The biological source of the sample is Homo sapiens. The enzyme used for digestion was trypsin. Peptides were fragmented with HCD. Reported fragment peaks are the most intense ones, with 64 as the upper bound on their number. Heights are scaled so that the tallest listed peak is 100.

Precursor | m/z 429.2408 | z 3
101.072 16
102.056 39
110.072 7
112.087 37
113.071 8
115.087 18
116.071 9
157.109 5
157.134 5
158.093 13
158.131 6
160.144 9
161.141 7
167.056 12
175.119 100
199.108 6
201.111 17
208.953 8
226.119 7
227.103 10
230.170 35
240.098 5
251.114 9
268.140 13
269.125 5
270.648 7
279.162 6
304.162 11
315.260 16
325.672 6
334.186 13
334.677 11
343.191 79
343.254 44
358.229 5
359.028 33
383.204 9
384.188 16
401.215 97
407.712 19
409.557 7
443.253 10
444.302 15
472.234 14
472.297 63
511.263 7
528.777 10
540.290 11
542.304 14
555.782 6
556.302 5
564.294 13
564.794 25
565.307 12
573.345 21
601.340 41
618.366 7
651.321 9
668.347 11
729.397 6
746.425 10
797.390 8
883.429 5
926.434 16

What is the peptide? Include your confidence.
1. (+229.16)-LEEQRPER, probability 0.99

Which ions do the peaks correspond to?
imm Q 101.072
imm E 102.056
imm R-NH3 112.087
y1-H2O 157.109
y1-NH3 158.093
y1 175.119
int(PE-CO) 199.108
y3++ 201.111
int(PE) 227.103
tag ion 230.170
y4-NH3++ 270.648
y4++ 279.162
y2 304.162
a1 315.260
y5-H2O++ 334.186
y5-NH3++ 334.677
y5++ 343.191
b1 343.254
y3-H2O 383.204
y3-NH3 384.188
y3 401.215
y6++ 407.712
b5++ 443.253
a2 444.302
y7++ 472.234
b2 472.297
int(EQRP) 511.263
y4-NH3 540.290
b7++ 556.302
a3 573.345
b3 601.340
y5-NH3 668.347
b4 729.397
y6-NH3 797.390
y7-NH3 926.434

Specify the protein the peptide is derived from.
Translationally-controlled tumor protein (TPT1, P13693), residues 103 to 110; it is shared, with other genes numbering 1.

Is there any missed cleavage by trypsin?
No missed sites.